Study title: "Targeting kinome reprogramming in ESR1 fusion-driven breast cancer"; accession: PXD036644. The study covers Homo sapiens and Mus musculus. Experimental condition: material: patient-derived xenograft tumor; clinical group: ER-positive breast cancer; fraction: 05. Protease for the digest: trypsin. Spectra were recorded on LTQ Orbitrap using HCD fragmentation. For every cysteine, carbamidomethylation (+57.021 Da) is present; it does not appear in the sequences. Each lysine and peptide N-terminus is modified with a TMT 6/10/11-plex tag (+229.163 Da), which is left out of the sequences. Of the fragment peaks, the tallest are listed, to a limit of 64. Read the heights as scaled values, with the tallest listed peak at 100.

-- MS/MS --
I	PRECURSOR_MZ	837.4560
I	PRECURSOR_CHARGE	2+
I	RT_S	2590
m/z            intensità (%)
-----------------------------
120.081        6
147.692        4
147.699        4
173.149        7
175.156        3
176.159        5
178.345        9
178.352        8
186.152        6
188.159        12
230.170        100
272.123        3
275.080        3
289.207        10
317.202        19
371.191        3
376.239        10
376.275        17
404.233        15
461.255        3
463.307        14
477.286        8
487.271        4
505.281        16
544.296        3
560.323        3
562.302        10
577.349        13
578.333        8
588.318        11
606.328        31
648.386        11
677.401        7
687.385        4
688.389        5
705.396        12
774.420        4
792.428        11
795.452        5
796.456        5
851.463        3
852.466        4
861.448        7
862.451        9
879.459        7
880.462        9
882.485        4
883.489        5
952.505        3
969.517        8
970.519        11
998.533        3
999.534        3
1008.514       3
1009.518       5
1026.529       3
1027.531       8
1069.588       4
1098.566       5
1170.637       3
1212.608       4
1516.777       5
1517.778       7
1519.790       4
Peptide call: SSTTVSSFANSK
ID confidence: 99%
Elemental formula: C66[13C]8H122N16[15N]2O25
Mass error: -3.8 ppm
Matched intensity: 68%
Protein match: Cullin-4B (CUL4B, Q13620)
Explained peaks:
120.081  imm. F
230.170  tag ion
289.207  a1
317.202  b1
376.239  a2
376.275  y1
404.233  b2
463.307  y2
477.286  a3
487.271  b3-H2O
505.281  b3
560.323  y3-NH3
577.349  y3
578.333  a4
588.318  b4-H2O
606.328  b4
648.386  y4
677.401  a5
687.385  b5-H2O
705.396  b5
774.420  b6-H2O
792.428  b6
795.452  y5
851.463  a7
861.448  b7-H2O
879.459  b7
882.485  y6
969.517  y7
998.533  a8
999.534  a8 M+1
1008.514  b8-H2O
1026.529  b8